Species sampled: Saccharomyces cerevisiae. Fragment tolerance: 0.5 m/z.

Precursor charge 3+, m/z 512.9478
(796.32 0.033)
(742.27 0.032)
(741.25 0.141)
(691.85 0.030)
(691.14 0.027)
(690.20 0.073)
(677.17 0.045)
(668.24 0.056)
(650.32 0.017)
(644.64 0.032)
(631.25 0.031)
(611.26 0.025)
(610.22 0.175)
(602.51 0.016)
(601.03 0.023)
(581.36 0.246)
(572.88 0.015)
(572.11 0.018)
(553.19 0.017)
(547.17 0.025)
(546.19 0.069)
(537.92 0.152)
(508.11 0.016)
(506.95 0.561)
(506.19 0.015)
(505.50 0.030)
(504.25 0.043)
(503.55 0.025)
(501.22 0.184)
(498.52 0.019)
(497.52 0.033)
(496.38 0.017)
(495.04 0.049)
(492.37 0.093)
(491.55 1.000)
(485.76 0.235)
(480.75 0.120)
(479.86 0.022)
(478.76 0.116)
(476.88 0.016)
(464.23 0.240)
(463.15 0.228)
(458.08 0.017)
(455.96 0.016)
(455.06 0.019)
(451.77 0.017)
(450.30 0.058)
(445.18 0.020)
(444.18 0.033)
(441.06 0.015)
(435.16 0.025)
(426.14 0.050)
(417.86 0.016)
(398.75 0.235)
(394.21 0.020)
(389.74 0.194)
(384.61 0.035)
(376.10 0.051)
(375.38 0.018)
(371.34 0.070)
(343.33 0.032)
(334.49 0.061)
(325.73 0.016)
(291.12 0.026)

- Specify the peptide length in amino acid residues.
  Peptide length = 9 residues.

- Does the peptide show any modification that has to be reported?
  Yep: a TMT 6/10/11-plex tag on the N-terminus, oxidation on M7 and a TMT 6/10/11-plex tag on K9.

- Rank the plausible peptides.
  (tmt)-TLHSQMM(ox)SK(tmt) 0.98

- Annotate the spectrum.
  376.10 [y1], 463.15 [y2], 610.22 [y3], 741.25 [y4], 435.16 [y5^2], 478.76 [y6^2], 444.18 [b2], 668.24 [b4], 796.32 [b5], 398.75 [b5^2], 464.23 [b6^2], 537.92 [b7^2], 389.74 [b5-18^2], 581.36 [b8^2 or b3], 506.95 [p-18^3], 611.26 [y3 M+1], 742.27 [y4 M+1]